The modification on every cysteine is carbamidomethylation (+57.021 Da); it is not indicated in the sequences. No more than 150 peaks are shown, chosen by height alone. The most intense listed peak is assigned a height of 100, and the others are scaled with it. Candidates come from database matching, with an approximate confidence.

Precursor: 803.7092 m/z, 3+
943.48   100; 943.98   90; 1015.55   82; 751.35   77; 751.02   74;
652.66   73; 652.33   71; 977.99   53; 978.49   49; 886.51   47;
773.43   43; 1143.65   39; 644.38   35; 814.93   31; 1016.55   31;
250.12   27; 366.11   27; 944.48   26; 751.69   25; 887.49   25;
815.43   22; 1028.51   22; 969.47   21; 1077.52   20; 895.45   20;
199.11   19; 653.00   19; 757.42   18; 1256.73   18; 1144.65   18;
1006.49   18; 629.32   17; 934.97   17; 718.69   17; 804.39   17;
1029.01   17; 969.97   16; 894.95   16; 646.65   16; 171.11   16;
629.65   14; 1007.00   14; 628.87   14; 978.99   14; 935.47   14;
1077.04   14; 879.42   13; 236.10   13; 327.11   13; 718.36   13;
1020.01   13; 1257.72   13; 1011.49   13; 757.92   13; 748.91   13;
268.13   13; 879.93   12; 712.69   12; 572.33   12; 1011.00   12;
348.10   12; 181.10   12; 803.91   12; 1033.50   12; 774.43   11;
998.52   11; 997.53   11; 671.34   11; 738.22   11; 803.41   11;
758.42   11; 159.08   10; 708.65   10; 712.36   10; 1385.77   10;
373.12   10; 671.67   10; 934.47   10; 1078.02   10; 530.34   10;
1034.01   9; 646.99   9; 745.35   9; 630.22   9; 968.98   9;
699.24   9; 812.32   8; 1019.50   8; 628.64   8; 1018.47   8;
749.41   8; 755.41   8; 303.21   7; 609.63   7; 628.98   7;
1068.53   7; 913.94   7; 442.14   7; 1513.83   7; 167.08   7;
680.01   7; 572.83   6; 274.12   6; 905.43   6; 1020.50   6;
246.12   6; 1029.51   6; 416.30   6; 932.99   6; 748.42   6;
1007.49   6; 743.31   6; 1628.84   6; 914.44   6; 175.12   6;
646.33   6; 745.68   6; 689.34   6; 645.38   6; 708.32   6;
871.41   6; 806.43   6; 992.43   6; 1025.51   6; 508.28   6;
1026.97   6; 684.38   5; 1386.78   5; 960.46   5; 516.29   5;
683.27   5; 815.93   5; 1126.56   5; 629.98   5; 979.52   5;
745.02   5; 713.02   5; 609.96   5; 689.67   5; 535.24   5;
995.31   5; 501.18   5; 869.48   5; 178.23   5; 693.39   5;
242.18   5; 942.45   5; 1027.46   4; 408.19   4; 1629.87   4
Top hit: SAPTS[+79.9663]PCDQELKELENNIRK
Confidence: 99%
Formula: C96H162N29O39PS
Calculated mass: 2408.1043 Da
Mass error: +0.6 ppm
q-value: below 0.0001
From protein: Protein kinase C epsilon type (Prkce, P16054)
Location: 346-365
Precursor neutral mass: 2408.106 Da
Marked peaks: y2 = 303.21, y3 = 416.30, y4 = 530.34, y5 = 644.38, y6 = 773.43, y7 = 886.51, y8 = 1015.55, y8^2 = 508.28, y9 = 1143.65, y9^2 = 572.33, y10 = 1256.73, y10^2 = 628.87, y11 = 1385.77, y11^2 = 693.39, y12 = 1513.83, y12^2 = 757.42, y13^2 = 814.93, y14^2 = 894.95, y15^2 = 943.48, y16^2 = 1026.97, y18^3 = 751.02, b2 = 159.08, y6-H2O = 755.41, y7-NH3 = 869.48, y8-H2O = 997.53, y8-NH3 = 998.52, y11-H2O^2 = 684.38, y12-H2O^2 = 748.42, y12-NH3^2 = 748.91, y13-NH3^2 = 806.43, y15-H2O^2 = 934.47, y15-NH3^2 = 934.97, y16-H3PO4^2 = 977.99, y16-NH3^2 = 1018.47, y17-H3PO4^2 = 1028.51, y18-H3PO4^2 = 1077.04, int PT-CO = 171.11, int PT-H2O = 181.10, int PT = 199.11, int LK = 242.18, int PTS[+79.9663]-H2O = 348.10, int PTS[+79.9663] = 366.11, int PCDQ = 501.18, int PCDQE = 630.22, int PTS[+79.9663]PCD = 738.22, y9^2 isotope = 572.83, y5 isotope = 645.38, y12-NH3^2 isotope = 749.41, y18^3 isotope = 751.35, y18^3 2nd isotope = 751.69, y12^2 isotope = 757.92, y6 isotope = 774.43, y13^2 isotope = 815.43, y13^2 2nd isotope = 815.93, y14^2 isotope = 895.45, y15-NH3^2 isotope = 935.47, y15^2 isotope = 943.98, y15^2 2nd isotope = 944.48, y16-H3PO4^2 isotope = 978.49, y16-H3PO4^2 2nd isotope = 978.99, y8 isotope = 1016.55, y16^2 isotope = 1027.46, y17-H3PO4^2 isotope = 1029.01, y17-H3PO4^2 2nd isotope = 1029.51, y9 isotope = 1144.65, y10 isotope = 1257.72, y11 isotope = 1386.78

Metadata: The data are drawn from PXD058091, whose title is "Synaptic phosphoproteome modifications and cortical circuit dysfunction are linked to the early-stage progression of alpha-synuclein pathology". The biological material was derived from Mus musculus. The sample: strain: C57; material: sensorimotor cortex homogenate; treatment: alpha-synuclein preformed fibrils; time: 3 months post-injection; extract: phosphopeptide enrichment (PolyMAC). Digestion protease: trypsin. Setup: Orbitrap Fusion Lumos, HCD.